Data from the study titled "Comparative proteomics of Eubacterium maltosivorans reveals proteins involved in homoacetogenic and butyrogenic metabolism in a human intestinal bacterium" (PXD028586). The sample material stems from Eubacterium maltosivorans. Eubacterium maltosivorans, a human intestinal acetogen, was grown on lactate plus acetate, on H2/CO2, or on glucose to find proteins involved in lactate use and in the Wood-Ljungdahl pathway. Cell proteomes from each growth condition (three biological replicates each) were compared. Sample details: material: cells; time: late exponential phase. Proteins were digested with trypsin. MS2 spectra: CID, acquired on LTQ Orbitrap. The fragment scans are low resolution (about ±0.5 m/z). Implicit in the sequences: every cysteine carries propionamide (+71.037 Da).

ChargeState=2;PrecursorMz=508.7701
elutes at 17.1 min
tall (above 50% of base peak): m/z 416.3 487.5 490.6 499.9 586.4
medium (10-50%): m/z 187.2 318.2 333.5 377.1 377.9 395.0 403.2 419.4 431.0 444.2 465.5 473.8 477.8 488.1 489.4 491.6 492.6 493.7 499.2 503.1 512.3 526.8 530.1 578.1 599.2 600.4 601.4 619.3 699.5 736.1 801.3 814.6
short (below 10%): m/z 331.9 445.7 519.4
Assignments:
- 416.3: y4
- 487.5: y5
- 586.4: y6
- 699.5: y7
- 814.6: y8
- 318.2: b3
- 530.1: b5
- 601.4: b6
- 512.3: b5-H2O
- 403.2: a4
- 499.9: precursor-H2O^2
Call: TTDIVAPGSR
Estimated probability: 0.99
Mods: none
Molecular formula: C42H73N13O16
Monoisotopic mass: 1015.5298 Da
Error: -4.1 ppm
Share of listed intensity explained: 47%
Bonds covered: 5 of 9
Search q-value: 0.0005
Neutral mass: 1015.526 Da
Stretches of unproven order: P7-R10